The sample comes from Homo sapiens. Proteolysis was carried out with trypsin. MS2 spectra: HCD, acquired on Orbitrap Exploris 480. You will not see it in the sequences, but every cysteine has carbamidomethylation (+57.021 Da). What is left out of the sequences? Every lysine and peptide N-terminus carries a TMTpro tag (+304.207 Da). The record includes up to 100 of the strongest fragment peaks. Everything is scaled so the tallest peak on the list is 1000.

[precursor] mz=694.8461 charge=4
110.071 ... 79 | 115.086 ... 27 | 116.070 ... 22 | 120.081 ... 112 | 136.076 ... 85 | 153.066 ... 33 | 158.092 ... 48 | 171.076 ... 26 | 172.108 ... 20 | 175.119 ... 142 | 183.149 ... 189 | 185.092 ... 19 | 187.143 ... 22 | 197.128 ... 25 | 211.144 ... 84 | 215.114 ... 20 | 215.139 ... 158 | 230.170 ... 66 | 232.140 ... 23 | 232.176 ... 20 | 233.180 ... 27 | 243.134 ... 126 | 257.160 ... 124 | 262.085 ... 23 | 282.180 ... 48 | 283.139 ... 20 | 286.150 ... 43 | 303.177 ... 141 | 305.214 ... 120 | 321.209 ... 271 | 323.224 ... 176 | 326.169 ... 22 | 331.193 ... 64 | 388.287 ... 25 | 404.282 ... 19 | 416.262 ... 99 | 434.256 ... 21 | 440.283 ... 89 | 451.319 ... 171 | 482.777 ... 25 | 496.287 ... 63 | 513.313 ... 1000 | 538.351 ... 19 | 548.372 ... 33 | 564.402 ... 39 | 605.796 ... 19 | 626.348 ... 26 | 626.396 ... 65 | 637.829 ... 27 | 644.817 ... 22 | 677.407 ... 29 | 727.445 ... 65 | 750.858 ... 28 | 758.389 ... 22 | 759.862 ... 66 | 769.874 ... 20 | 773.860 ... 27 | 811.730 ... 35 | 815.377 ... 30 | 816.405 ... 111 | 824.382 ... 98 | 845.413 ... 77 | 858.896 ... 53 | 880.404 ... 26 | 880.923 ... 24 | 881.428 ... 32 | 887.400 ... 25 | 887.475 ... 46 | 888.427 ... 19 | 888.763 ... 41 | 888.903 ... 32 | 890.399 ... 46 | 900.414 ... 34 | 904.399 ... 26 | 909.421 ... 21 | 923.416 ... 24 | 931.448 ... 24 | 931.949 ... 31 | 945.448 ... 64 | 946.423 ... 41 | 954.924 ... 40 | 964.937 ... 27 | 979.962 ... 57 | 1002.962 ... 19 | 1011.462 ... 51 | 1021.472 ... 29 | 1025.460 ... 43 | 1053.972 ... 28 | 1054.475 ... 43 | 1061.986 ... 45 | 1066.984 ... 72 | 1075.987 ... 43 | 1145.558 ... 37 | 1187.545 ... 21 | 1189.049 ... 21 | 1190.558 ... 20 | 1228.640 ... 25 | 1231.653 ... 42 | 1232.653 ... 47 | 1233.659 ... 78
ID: LETCFLRYEDEECTLPIAGR
Match confidence: high
Also possible: none found
Theoretical neutral mass: 2775.3532 Da
Intensity explained: 43%
Backbone bonds with an ion: 10 of 19
Measured neutral mass: 2775.355 Da
Residues the ladder does not order: L1-D10
Peak identities: 120.081: Imm-F, 136.076: Imm-Y, 158.092: y1-NH3, 175.119: y1, 215.114: y2-NH3, 232.140: y2, 257.160: y5^2, 282.180: internal-PIA, 286.150: y3-NH3, 303.177: y3, 305.214: intact tag, 416.262: y4, 496.287: y5-NH3, 513.313: y5, 626.396: y6, 727.445: y7, 816.405: b10^2, 880.923: b11^2, 881.428: b11^2 13C, 887.475: y8, 945.448: b12^2, 1025.460: b13^2, 1066.984: b14-H2O^2, 1075.987: b14^2, 1145.558: y10